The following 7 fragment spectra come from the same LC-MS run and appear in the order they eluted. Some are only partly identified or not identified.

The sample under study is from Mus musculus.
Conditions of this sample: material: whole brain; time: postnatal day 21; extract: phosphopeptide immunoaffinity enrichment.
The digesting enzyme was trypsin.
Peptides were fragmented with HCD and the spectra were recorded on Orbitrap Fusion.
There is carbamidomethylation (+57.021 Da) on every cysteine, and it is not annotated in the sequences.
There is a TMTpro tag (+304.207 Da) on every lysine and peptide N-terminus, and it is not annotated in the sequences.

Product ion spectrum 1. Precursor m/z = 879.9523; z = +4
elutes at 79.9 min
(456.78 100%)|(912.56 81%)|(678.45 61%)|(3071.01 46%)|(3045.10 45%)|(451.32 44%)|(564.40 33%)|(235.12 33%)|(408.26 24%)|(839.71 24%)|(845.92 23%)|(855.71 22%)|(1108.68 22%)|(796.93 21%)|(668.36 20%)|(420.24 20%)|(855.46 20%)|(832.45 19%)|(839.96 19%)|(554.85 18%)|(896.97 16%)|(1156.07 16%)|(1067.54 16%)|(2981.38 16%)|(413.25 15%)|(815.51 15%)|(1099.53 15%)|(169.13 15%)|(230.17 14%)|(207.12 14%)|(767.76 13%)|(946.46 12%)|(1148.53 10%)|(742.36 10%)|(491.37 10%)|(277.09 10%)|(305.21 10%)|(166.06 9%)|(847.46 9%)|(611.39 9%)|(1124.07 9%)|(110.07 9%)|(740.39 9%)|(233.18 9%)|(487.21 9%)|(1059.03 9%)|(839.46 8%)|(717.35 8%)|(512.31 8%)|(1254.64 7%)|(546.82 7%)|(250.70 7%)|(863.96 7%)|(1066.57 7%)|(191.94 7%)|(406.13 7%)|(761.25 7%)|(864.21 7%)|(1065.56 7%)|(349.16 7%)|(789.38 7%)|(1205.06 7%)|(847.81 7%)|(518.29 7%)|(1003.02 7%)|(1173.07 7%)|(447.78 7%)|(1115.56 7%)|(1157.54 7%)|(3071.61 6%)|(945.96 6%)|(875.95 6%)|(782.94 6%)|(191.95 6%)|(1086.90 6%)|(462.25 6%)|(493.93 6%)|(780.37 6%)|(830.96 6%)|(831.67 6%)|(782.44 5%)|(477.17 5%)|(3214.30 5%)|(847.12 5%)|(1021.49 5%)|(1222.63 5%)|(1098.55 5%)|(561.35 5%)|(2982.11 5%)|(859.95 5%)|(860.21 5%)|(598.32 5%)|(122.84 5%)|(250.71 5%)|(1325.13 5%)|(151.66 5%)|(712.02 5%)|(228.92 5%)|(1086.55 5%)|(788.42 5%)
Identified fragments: 451.32 y1 +K, 564.40 y2 +I, 678.45 y3 +N, 815.51 y4 +H, 408.26 y4(2+), 912.56 y5 +P, 456.78 y5(2+), 1108.68 y7 +PV, 554.85 y7(2+), 611.39 y8(2+) +L, 420.24 b1 +D, 512.31 b4(2+) +GNK, 717.35 b7(2+) +S[Phospho]QD, 789.38 b9(2+) +SG, 845.92 b10(2+) +I, 945.96 b12(2+) +AE, 1148.53 b15(2+) +M[Oxidation]EE, 1205.06 b16(2+) +L, 546.82 b5-H3PO4(2+), 668.36 b7-H3PO4(2+), 740.39 b9-H3PO4(2+), 780.37 b9-H2O(2+), 796.93 b10-H3PO4(2+), 832.45 b11-H3PO4(2+), 896.97 b12-H3PO4(2+), 1099.53 b15-H3PO4(2+), 1156.07 b16-H3PO4(2+), 855.46 parent-H3PO4(4+), 863.96 parent-CH4SO(4+), 207.12 int PH-CO, 235.12 int PH, 277.09 int EM[Oxidation], 349.16 int PHN, 406.13 int EM[Oxidation]E, 462.25 int PHNI, 477.17 int AEM[Oxidation]E, 110.07 immonium H, 305.21 intact tag, 855.71 parent-H3PO4(4+) iso1, 864.21 parent-CH4SO(4+) iso1, 946.46 b12(2+) iso1
First choice: DGNKS[Phospho]QDSGIAEM[Oxidation]EELPVPHNIK (very high, 99%)
Theoretical neutral mass: 3515.7789 Da; Bonds covered: 13 of 22

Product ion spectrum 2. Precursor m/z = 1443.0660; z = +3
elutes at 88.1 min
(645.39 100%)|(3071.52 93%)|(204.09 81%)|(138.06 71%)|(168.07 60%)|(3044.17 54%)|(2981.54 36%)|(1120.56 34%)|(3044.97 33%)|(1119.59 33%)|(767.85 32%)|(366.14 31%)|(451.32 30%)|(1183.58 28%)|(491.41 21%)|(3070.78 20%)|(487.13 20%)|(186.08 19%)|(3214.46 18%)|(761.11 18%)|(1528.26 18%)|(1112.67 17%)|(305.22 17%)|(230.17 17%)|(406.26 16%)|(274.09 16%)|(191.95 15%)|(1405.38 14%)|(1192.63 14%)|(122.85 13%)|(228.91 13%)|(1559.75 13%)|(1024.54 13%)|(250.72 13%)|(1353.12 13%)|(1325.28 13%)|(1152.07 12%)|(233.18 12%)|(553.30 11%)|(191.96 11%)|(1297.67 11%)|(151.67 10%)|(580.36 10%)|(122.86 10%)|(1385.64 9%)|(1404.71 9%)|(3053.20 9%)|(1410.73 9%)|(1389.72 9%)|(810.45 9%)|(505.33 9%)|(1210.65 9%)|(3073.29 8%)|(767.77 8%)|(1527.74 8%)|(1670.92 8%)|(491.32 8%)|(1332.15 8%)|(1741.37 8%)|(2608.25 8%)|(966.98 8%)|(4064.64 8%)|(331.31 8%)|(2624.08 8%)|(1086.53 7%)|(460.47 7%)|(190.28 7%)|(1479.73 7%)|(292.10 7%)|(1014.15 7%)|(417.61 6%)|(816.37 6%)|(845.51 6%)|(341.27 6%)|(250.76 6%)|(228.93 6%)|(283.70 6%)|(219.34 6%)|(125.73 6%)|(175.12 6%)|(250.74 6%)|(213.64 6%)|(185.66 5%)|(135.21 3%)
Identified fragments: 451.32 y1 +K, 580.36 y2 +E, 810.45 y4 +TE, 1086.53 y6 +M[Oxidation]E, 1183.58 y7 +P, 1385.64 y9 +SD, 966.98 y11(2+) +KD, 1152.07 y15(2+), 406.26 b1 +T, 505.33 b2 +V, 1024.54 b7, 1210.65 b9 +SV, 1119.59 y7-CH4SO, 645.39 b4-H3PO4, 1112.67 b9-H3PO4, 1192.63 b9-H2O, 305.22 intact tag
First choice: TVGT[Phospho]PIASVPGSTNTGTVPGSEKDSDPM[Oxidation]ETEEK (high, 90%)
Theoretical neutral mass: 4326.1284 Da; Bonds covered: 12 of 32

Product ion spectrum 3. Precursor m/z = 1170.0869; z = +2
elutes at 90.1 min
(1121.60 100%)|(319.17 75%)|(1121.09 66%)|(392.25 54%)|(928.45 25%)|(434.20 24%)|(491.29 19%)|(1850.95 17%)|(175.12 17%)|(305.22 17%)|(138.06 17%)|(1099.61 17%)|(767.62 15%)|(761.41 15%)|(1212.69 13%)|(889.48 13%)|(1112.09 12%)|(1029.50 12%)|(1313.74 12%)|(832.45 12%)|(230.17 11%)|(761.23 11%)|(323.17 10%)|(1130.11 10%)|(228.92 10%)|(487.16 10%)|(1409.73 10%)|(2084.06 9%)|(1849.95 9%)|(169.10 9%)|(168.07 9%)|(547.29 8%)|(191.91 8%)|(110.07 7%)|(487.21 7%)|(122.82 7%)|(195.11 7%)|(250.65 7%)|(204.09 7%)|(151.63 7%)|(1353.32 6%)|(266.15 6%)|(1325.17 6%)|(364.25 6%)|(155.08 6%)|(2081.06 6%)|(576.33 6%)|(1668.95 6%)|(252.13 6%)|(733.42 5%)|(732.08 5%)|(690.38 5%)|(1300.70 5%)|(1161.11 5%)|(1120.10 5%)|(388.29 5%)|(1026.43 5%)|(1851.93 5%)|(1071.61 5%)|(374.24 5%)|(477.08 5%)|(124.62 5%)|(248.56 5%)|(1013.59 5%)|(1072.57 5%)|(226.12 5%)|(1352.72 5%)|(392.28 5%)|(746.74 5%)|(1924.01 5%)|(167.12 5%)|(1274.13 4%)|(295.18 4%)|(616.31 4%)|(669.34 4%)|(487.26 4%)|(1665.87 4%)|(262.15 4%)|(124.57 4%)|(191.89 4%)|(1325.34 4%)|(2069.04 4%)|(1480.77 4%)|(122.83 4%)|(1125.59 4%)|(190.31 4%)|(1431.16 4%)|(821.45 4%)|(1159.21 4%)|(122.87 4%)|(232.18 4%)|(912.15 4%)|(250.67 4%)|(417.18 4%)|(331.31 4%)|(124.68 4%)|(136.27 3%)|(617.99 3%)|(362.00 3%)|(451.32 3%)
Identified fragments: 175.12 y1 +R, 262.15 y2 +S, 319.17 y3 +G, 434.20 y4 +D, 547.29 y5 +L, 1026.43 y9, 392.25 b1 +S, 576.33 b3 +PS, 690.38 b5 +GG, 761.41 b6 +A, 832.45 b7 +A, 889.48 b8 +G, 1099.61 b10 +PL, 1212.69 b11 +L, 1313.74 b12 +T, 417.18 y4-NH3, 616.31 y6-H3PO4, 928.45 y9-H3PO4, 1029.50 y10-H3PO4, 1352.72 y13-H3PO4, 1409.73 y14-H3PO4, 1480.77 y15-H3PO4, 1665.87 y18-H3PO4, 1849.95 y20-H3PO4, 364.25 a1, 733.42 a6, 1071.61 a10, 1121.09 parent-H3PO4(2+), 155.08 int GP, 226.12 int AGP, 305.22 intact tag, 1121.60 parent-H3PO4(2+) iso1, 1850.95 y20-H3PO4 iso1
First choice: SPSGGAAGPLLTPSQS[Phospho]LDGSR (high, 95%)
Theoretical neutral mass: 2338.1491 Da; Bonds covered: 14 of 20

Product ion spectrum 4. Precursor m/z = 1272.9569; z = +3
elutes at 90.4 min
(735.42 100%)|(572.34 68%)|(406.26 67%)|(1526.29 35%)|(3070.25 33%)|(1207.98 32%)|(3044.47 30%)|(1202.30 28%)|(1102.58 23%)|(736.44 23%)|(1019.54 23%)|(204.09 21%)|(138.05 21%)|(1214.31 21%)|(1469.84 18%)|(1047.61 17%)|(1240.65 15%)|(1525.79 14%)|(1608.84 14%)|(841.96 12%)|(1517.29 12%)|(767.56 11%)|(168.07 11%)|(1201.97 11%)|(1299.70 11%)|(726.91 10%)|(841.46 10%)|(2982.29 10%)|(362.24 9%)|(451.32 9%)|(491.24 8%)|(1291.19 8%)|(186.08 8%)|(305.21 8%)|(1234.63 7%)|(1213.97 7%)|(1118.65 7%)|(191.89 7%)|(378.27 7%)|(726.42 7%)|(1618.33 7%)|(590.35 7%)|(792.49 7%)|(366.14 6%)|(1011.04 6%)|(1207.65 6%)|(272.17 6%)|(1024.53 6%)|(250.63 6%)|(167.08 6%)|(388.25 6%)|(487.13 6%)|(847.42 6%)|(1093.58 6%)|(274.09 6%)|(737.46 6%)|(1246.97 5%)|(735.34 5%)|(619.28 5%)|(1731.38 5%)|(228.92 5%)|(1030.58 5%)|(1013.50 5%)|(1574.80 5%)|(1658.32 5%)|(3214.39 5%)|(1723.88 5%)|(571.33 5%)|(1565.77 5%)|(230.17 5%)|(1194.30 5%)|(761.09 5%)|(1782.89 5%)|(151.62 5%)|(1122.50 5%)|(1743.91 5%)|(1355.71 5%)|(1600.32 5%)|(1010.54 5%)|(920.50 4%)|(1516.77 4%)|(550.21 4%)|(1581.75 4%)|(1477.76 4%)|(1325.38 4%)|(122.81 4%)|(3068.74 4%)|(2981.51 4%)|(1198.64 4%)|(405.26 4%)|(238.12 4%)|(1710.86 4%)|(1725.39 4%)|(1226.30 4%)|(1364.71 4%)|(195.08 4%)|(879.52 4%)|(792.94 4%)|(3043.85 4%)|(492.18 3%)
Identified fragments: 272.17 y2 +PR, 792.49 y7, 879.52 y8 +S, 1047.61 y10 +PA, 1118.65 y11 +A, 1469.84 y14 +HTL, 735.42 y14(2+), 406.26 b1 +T, 1122.50 b7, 1030.58 y10-NH3, 726.42 y14-H2O(2+), 726.91 y14-NH3(2+), 1010.54 y20-NH3(2+), 1102.58 y22-NH3(2+), 1207.65 y24-NH3(2+), 1516.77 y29-H2O(2+), 1565.77 y30-NH3(2+), 572.34 b3-H3PO4, 1024.53 b7-H3PO4, 378.27 a1, 305.21 intact tag, 1011.04 y20-NH3(2+) iso1
First choice: TPS[Phospho]PPEEPS[Phospho]PLPSPTASPNHTLAPASPAPVRPR (low, 40%) / TPS[Phospho]PPEEPSPLPS[Phospho]PTASPNHTLAPASPAPVRPR (very low, 25%) / TPS[Phospho]PPEEPSPLPSPTAS[Phospho]PNHTLAPASPAPVRPR (very low, 15%) / anything else (very low, 20%)

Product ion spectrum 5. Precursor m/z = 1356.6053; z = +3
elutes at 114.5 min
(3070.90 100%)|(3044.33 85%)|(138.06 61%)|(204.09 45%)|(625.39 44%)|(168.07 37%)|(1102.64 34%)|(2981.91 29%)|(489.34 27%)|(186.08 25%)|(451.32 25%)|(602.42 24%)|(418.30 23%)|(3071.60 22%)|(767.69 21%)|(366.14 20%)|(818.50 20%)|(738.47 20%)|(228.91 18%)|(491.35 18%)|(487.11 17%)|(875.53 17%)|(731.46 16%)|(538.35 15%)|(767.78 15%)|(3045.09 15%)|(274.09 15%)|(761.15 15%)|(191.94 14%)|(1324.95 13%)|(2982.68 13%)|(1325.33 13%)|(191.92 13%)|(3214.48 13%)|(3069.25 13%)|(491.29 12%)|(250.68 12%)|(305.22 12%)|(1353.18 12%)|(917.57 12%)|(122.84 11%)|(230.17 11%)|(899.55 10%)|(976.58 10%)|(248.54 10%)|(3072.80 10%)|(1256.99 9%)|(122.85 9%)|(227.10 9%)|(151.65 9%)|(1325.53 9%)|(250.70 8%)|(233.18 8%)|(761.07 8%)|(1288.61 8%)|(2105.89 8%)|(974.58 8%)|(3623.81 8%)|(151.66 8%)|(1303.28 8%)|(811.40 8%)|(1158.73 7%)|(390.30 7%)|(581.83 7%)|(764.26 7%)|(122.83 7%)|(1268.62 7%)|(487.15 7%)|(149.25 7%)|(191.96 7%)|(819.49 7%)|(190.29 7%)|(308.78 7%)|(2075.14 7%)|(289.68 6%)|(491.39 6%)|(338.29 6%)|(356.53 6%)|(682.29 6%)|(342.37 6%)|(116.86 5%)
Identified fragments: 451.32 y1 +K, 538.35 y2 +S, 625.39 y3 +S, 738.47 y4 +L, 875.53 y5 +H, 976.58 y6 +T, 581.83 y7(2+) +W, 811.40 y12(2+), 418.30 b1 +I, 489.34 b2 +A, 602.42 b3 +L, 731.46 b4 +E, 818.50 b5 +S, 917.57 b6 +V, 974.58 b7 +G, 1102.64 b8 +Q, 899.55 b6-H2O, 390.30 a1, 305.22 intact tag
First choice: IALESVGQPEEQM[Oxidation]ES[Phospho]GNCSGGDDDWTHLSSK (low, 55%) / IALESVGQPEEQM[Oxidation]ESGNCS[Phospho]GGDDDWTHLSSK (low, 45%)

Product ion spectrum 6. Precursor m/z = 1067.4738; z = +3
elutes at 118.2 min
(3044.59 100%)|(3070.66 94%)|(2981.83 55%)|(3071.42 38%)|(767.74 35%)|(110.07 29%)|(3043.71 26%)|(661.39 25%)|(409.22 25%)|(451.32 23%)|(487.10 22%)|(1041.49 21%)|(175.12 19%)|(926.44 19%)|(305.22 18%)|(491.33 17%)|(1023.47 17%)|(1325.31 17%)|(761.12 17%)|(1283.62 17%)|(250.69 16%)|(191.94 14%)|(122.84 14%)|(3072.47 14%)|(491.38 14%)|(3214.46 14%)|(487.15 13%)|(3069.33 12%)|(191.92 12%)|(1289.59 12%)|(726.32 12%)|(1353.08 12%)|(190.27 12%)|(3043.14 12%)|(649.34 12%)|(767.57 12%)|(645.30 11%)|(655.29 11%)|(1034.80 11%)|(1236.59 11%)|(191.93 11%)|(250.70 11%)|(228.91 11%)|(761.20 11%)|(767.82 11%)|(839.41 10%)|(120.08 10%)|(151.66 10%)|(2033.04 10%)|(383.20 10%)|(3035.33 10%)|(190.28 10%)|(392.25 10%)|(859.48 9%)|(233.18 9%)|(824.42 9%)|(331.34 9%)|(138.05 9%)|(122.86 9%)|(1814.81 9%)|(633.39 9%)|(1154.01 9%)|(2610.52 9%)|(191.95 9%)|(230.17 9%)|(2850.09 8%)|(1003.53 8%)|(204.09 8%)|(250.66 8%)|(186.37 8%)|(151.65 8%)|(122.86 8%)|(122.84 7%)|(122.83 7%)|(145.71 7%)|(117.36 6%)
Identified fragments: 175.12 y1 +R, 409.22 y3 +FS, 655.29 y5 +MD, 726.32 y6 +A, 839.41 y7 +L, 926.44 y8 +S, 1289.59 y11 +PEH, 645.30 y11(2+), 392.25 b1 +S, 649.34 b3 +EQ, 1041.49 b7, 1283.62 b9 +IE, 1023.47 b7-H2O, 1034.80 parent-H3PO4(3+), 110.07 immonium H, 120.08 immonium F, 305.22 intact tag
First choice: SEQSSMSIEFGQES[Phospho]PEHSLAMDFSR (high, 90%)
Theoretical neutral mass: 3199.3800 Da; Bonds covered: 11 of 24

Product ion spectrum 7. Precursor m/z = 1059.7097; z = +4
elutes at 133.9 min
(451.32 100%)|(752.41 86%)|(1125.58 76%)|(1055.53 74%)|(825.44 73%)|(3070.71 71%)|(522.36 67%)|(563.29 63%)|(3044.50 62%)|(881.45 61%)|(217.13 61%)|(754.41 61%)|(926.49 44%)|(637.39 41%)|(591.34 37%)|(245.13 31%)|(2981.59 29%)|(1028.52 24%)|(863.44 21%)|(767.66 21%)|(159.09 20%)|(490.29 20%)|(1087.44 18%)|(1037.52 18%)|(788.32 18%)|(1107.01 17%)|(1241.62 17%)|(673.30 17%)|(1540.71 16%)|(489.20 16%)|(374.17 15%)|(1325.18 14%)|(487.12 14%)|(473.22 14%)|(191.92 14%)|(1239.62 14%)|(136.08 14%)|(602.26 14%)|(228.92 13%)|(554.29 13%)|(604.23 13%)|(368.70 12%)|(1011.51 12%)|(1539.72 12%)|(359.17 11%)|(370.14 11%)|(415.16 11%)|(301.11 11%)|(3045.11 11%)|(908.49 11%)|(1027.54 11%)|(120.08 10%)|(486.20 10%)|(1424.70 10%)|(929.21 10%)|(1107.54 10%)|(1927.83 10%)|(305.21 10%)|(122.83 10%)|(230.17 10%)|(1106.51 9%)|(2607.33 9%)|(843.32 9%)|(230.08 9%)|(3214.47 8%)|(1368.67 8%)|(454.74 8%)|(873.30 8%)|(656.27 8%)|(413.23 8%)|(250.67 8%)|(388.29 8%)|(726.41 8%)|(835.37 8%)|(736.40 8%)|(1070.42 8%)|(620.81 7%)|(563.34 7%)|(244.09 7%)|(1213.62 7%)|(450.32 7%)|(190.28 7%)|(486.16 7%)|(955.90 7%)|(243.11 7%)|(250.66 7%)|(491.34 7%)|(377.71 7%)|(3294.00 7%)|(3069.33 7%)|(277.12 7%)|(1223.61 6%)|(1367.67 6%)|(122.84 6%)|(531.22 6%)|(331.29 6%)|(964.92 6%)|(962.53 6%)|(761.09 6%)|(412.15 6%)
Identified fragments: 451.32 y1 +K, 522.36 y2 +A, 637.39 y3 +D, 752.41 y4 +D, 881.45 y5 +E, 1028.52 y6 +F, 1125.58 y7 +P, 563.29 y7(2+), 1239.62 y8 +N, 1367.67 y10 +GA, 1424.70 y11 +G, 490.29 b2 +GQ, 591.34 b3 +T, 754.41 b4 +Y, 825.44 b5 +A, 926.49 b6 +T, 1055.53 b7 +E, 1241.62 b8 +W, 863.44 y5-H2O, 554.29 y7-H2O(2+), 736.40 b4-H2O, 908.49 b6-H2O, 1037.52 b7-H2O, 1223.61 b8-H2O, 1927.83 b15-H3PO4, 726.41 a4, 1027.54 a7, 1213.62 a8, 217.13 int PF-CO, 243.11 int ANG, 244.09 int NE, 245.13 int PF, 277.12 int FE, 301.11 int GNE, 359.17 int NPF, 374.17 int PFE, 473.22 int PFGGN, 489.20 int PFED, 602.26 int PFGGNE, 604.23 int PFEDD, 120.08 immonium F, 136.08 immonium Y, 159.09 immonium W, 305.21 intact tag, 1368.67 y10 iso1
First choice: GQTYATEWS[Phospho]DDESGNPFGGNEANGGANPFEDDAK (high, 90%) / GQTYATEWSDDES[Phospho]GNPFGGNEANGGANPFEDDAK (very low, 5%)
Theoretical neutral mass: 4234.8162 Da; Bonds covered: 17 of 33